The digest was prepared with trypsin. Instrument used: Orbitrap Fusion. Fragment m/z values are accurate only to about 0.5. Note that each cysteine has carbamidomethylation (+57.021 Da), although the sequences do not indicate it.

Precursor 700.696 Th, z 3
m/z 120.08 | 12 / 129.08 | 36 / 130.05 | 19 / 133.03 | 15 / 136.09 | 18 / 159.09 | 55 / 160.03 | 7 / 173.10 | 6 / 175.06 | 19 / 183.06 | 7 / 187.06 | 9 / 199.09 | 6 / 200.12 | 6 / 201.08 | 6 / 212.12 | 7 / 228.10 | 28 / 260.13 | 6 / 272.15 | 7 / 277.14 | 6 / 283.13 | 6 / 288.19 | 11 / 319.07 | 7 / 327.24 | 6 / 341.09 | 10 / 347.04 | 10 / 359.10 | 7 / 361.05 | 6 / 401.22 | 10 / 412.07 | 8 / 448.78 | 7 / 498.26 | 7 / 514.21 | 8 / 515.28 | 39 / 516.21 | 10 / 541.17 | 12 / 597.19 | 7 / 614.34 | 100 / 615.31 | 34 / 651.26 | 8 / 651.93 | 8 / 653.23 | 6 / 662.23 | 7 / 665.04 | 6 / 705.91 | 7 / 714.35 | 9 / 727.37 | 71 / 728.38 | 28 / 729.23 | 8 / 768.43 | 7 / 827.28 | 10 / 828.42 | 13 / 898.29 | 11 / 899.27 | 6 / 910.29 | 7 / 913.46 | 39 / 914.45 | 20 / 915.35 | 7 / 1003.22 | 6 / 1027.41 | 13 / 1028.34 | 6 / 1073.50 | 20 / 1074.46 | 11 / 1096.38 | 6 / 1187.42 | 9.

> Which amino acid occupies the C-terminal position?
That is arginine (R).

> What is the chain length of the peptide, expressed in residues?
Residue count: 17.

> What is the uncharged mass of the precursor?
2099.066 Da, calculated as (m/z − 1.00728) × 3.

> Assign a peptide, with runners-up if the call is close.
LNMKPNEAECWIVNLIR
Probability correct: 99%

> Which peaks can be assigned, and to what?
y1 = 175.06; y2 = 288.19; y3 = 401.22; y3(2+) = 201.08; y4 = 515.28; y5 = 614.34; y6 = 727.37; y7 = 913.46; y8 = 1073.50; b2 = 228.10; b3 = 359.10; b7 = 827.28; b8 = 898.29; b9 = 1027.41; b9(2+) = 514.21; b10 = 1187.42; y4-NH3 = 498.26; b3-H2O = 341.09; imm W = 159.09; y4+i = 516.21; y5+i = 615.31; y6+i = 728.38; b8+i = 899.27; y7+i = 914.45; b9+i = 1028.34; y8+i = 1074.46

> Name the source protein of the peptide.
Eukaryotic translation initiation factor 3 subunit E (eIF3e, O77410, Drosophila melanogaster), residues 354 to 370.

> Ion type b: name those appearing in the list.
b2, b3, b7, b8, b9 and b10.